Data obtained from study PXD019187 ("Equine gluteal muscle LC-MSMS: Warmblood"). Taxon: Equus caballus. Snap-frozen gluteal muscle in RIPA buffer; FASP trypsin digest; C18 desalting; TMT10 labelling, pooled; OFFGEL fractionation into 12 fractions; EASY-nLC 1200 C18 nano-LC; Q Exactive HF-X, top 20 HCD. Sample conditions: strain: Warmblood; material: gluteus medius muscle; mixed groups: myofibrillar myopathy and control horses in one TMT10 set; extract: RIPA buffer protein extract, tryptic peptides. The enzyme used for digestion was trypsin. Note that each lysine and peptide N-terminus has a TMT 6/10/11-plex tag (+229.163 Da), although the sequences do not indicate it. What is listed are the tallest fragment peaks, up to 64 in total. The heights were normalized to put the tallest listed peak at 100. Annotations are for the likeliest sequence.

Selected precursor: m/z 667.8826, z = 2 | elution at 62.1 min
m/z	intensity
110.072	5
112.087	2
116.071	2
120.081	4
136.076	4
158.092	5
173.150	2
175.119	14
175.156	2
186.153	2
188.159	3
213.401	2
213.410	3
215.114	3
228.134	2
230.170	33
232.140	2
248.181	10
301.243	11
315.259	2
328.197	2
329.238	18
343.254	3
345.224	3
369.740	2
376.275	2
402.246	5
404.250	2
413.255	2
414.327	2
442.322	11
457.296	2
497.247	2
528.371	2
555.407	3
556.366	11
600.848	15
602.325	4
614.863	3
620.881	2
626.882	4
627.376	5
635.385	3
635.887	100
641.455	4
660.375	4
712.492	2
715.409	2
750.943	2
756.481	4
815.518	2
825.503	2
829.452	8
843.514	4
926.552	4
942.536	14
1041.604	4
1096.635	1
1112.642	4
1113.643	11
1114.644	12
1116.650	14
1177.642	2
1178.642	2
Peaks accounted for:
112.09: imm R-NH3
158.09: y1-NH3+
175.12: y1+
215.11: y2-NH3+
230.17: intact tag
232.14: y2+
301.24: a1+
328.20: y3-NH3+
329.24: b1+
345.22: y3+
414.33: a2+
442.32: b2+
528.37: a3+
556.37: b3+
602.33: y6-CH4SO+
635.89: p-CH4SO++
715.41: y7-CH4SO+
756.48: b5+
815.52: a6+
825.50: b6-H2O+
829.45: y8-CH4SO+
843.51: b6+
926.55: b7-CH4SO+
942.54: y9-CH4SO+
Potential peptides:
  VINISSM(ox)LGR [confident, 99%]
PTMs: oxidation on M7 | Monoisotopic mass: 1333.7591 Da | Bonds covered: 8 of 9 | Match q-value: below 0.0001 | Species: Equus caballus | Neutral mass: 1333.751 Da